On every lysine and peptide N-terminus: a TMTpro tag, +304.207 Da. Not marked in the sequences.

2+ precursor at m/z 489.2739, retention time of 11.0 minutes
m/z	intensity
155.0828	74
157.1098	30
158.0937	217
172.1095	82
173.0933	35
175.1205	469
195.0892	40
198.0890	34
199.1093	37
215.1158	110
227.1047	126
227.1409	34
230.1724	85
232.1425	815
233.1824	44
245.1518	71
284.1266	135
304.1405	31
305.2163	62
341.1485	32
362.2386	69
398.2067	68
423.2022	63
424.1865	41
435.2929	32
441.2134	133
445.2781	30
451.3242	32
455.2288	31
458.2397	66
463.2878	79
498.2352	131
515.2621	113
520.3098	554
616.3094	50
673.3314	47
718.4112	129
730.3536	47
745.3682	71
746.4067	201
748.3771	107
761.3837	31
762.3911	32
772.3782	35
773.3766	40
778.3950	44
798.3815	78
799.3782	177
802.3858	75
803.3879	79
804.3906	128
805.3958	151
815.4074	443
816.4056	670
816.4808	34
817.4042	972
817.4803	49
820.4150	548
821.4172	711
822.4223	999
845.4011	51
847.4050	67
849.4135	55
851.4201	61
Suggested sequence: GTGPEGR
Est. probability: 99%
Mods: only the fixed ones
Formula: C34[13C]7H69N11[15N]2O14
Calculated mass: 976.5262 Da
Precursor error: +7.2 ppm
Matched intensity: 34%
Backbone bonds with an ion: 5 of 6
Taxon: Mus musculus
Precursor neutral mass: 976.533 Da
Residues whose order the peaks leave open: P4-E5
Interpreted peaks: {"y1-H2O": 157.1098, "y1-NH3": 158.0937, "y1": 175.1205, "y2-NH3": 215.1158, "y2": 232.1425, "internal GPE": 284.1266, "tag ion": 305.2163, "internal GPEG": 341.1485, "b1": 362.2386, "a2": 435.2929, "y4-NH3": 441.2134, "b2-H2O": 445.2781, "y4": 458.2397, "b2": 463.2878, "y5-NH3": 498.2352, "y5": 515.2621, "b3": 520.3098, "y6": 616.3094, "a5": 718.4112, "b5": 746.4067}

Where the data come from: The origin of the sample is Mus musculus. Experimental condition: run type: fraction series; material: neocortex; fraction: basic pH fraction 30. Protein cleavage by trypsin. Note that the data were acquired on Orbitrap Exploris 480 with HCD fragmentation.